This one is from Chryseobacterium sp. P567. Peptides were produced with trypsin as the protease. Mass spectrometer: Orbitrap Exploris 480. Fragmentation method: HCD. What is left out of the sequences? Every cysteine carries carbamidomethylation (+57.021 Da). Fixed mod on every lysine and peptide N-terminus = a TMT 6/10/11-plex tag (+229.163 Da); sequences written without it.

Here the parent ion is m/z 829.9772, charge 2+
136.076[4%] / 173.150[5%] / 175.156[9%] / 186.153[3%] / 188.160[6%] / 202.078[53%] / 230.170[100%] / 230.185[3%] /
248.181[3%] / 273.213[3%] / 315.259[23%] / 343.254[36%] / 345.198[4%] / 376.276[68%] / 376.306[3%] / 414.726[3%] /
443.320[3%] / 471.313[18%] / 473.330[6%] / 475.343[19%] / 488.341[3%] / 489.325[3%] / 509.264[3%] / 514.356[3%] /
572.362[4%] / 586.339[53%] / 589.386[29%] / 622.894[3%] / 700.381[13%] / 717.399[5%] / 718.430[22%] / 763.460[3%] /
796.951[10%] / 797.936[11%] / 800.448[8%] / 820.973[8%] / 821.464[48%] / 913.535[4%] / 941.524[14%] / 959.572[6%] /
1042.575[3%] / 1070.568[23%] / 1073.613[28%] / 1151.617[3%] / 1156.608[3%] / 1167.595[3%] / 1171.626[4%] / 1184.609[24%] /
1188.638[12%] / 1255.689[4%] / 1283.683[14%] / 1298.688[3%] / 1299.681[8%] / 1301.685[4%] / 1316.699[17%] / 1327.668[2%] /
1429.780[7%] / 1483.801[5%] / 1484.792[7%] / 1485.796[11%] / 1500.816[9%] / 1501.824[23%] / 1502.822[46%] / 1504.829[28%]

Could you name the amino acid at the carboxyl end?
Lysine, i.e. K.

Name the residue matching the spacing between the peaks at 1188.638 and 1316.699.
For a gap of 128.061, the match is glutamine (Q), with residue mass 128.059.

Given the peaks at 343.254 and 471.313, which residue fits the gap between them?
The residue matching the gap of 128.059 is glutamine (Q), residue mass 128.059.

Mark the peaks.
376.276 y1 +K, 475.343 y2 +V, 589.386 y3 +N, 718.430 y4 +E, 959.572 y6 +QL, 1073.613 y7 +N, 1188.638 y8 +D, 1316.699 y9 +Q, 343.254 b1 +I, 471.313 b2 +Q, 586.339 b3 +D, 700.381 b4 +N, 941.524 b6 +QL, 1070.568 b7 +E, 1184.609 b8 +N, 1283.683 b9 +V, 572.362 y3-NH3, 1298.688 y9-H2O, 1299.681 y9-NH3, 315.259 a1, 443.320 a2, 913.535 a6, 1042.575 a7, 1156.608 a8, 1255.689 a9, 820.973 prec-H2O++, 821.464 prec-NH3++, 230.170 tag ion

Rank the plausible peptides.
{"IQDNQLENVK": 0.99}

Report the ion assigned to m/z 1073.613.
At m/z 1073.613: y7, corresponding to the last 7 residues (NQLENVK), charge 1+.